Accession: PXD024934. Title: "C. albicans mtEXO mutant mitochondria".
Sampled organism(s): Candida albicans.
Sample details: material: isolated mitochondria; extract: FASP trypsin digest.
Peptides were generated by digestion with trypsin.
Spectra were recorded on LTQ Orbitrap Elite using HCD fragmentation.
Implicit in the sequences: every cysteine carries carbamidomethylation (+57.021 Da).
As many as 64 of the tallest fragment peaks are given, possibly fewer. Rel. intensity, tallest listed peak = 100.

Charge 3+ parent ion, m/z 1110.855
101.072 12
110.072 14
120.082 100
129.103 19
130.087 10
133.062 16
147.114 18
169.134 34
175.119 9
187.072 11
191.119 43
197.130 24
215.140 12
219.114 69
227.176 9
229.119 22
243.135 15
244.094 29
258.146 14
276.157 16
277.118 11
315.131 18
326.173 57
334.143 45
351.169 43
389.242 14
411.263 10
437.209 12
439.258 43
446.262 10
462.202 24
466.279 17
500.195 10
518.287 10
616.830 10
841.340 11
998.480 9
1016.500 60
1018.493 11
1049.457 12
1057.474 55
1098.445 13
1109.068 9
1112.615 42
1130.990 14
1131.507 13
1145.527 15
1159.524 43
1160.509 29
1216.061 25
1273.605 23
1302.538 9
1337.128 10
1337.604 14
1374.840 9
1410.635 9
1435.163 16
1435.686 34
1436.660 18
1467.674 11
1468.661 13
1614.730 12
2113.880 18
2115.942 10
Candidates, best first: {"FADQPVEILGFPCNQFGHQEPGTNEEIEK": 0.99}
Molecular formula: C147H216N38O49S | Calculated monoisotopic mass: 3329.5299 Da | Explained intensity: 71% | Backbone bonds with an ion: 18 of 28 | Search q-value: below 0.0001 | Protein: Glutathione peroxidase (GPX2, Q59WW8) | Residues: 52-80 | Taxon: Candida albicans | Observed mass: 3329.543 Da
Fragment annotation: y1 at 147.114 | y2 at 276.157 | y3 at 389.242 | y4 at 518.287 | y9 at 1016.500 | y10 at 1145.527 | y11 at 1273.605 | y12 at 1410.635 | y13 at 1467.674 | y14 at 1614.730 | y18++ at 1057.474 | y19++ at 1130.990 | y20++ at 1159.524 | y21++ at 1216.061 | y23++ at 1337.128 | y25++ at 1435.163 | b2 at 219.114 | b3 at 334.143 | b4 at 462.202 | y1-H2O at 129.103 | y1-NH3 at 130.087 | y2-H2O at 258.146 | y9-H2O at 998.480 | a2 at 191.119 | internal-PV-CO at 169.134 | internal-AD at 187.072 | internal-PV at 197.130 | internal-EI-CO at 215.140 | internal-IL at 227.176 | internal-VE at 229.119 | internal-EI at 243.135 | internal-DQ at 244.094 | internal-ADQ at 315.131 | internal-PVE at 326.173 | internal-PVEI at 439.258 | internal-PCNQ at 500.195 | immonium Q at 101.072 | immonium H at 110.072 | immonium F at 120.082